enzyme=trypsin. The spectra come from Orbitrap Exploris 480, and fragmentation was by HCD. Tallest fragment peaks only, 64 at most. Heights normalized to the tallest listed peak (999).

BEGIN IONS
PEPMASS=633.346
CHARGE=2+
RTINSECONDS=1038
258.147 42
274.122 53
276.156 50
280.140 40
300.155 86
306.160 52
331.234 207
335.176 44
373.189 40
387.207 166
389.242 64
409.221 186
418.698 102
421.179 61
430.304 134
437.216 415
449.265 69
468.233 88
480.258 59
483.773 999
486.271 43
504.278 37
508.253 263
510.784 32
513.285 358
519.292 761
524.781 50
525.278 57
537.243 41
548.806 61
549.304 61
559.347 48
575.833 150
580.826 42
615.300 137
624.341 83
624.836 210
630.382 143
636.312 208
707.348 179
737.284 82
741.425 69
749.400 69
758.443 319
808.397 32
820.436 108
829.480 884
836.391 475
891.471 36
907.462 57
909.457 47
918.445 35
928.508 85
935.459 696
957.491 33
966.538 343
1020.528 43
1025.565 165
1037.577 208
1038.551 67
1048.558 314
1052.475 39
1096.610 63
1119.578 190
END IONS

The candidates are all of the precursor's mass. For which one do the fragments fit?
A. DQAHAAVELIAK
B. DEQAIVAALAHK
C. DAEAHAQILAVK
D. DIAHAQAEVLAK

D: DIAHAQAEVLAK. Ion types: b and y; matched: 7 for A, 2 for B, 6 for C and 22 for D.

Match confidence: confident, 99%
Peak labels: 280.14 = int AHA; 300.16 = b3; 331.23 = y3; 409.22 = a4; 418.70 = b8++; 430.30 = y4; 437.22 = b4; 468.23 = b9++; 480.26 = a5; 483.77 = y9++; 508.25 = b5; 510.78 = y10-NH3++; 519.29 = y10++; 524.78 = b10++; 525.28 = b10++ iso1; 559.35 = y5; 575.83 = y11++; 624.34 = prec-H2O++; 624.84 = prec-NH3++; 630.38 = y6; 636.31 = b6; 707.35 = b7; 758.44 = y7; 808.40 = a8; 829.48 = y8; 836.39 = b8; 907.46 = a9; 935.46 = b9; 966.54 = y9; 1037.58 = y10; 1119.58 = b11